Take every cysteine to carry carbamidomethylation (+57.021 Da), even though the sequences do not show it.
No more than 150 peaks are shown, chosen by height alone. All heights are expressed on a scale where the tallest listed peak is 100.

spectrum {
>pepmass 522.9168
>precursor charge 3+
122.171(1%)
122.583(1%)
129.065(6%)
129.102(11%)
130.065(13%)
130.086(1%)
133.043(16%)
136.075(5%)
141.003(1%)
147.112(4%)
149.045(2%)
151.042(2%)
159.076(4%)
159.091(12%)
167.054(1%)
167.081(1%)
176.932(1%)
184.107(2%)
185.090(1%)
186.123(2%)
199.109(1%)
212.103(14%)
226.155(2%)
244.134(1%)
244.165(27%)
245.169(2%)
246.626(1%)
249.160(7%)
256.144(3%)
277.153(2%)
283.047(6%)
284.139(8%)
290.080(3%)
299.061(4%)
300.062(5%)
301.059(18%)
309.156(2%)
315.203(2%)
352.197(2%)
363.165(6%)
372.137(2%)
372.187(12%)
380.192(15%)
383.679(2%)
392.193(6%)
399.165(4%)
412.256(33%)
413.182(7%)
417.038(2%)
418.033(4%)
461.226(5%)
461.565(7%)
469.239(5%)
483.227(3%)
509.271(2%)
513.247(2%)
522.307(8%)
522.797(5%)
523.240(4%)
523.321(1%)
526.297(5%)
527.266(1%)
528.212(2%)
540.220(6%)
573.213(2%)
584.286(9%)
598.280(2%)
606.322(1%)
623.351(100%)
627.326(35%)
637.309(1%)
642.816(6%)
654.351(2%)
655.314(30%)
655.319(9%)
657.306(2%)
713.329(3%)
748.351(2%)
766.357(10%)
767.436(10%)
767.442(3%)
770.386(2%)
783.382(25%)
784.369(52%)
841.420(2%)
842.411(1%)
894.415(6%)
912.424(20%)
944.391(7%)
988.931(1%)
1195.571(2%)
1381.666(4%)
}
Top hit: AGKDPWECPNPAPK
Probability: 99%
Mods: only the fixed ones
Theoretical neutral mass: 1565.7297 Da
Intensity explained: 69%
Observed mass: 1565.729 Da
Fragment matches:
| m/z | ion |
|---|---|
| 623.351 | y6 |
| 784.369 | b7 |
| 627.326 | a6 |
| 412.256 | y4 |
| 244.165 | y2 |
| 783.382 | y7 |
| 912.424 | y8 |
| 133.043 | imm(C(cam)) |
| 380.192 | int PNPA |
| 212.103 | int PN |
| 159.091 | imm(W) |
| 372.187 | b4 |
| 129.102 | y1-H2O |
| 766.357 | b7-H2O |
| 655.319 | b6 |
| 284.139 | int PW |
| 413.182 | int PWE |
| 944.391 | b8 |
| 894.415 | y8-H2O |
| 392.193 | y7++ |
| 129.065 | b2 |
| 526.297 | y5 |
| 469.239 | b5 |
| 147.112 | y1 |
| 399.165 | int DPW |
| 256.144 | int PW-CO |
| 290.080 | int EC |
| 748.351 | y13++ |
| 309.156 | int PNP |
| 226.155 | y2-H2O |
| 186.123 | int GK |
| 573.213 | int PWEC |
| 184.107 | int PN-CO |
| 315.203 | y3 |
| 383.679 | b7-H2O++ |
| 528.212 | int DPWE |
| 245.169 | y2 isotope |
| 509.271 | y5-NH3 |
| 598.280 | y10++ |
| 606.322 | y6-NH3 |
| 130.086 | y1-NH3 |
| 637.309 | b6-H2O |

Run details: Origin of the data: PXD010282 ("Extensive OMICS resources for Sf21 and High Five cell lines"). The study covers Spodoptera frugiperda and Trichoplusia ni. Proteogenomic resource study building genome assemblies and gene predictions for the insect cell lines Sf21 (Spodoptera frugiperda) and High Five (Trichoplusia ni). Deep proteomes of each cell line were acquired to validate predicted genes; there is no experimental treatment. The peptides come from proteins digested with trypsin. Multiply charged fragments may be listed at their singly charged m/z, since the data were charge-deconvoluted.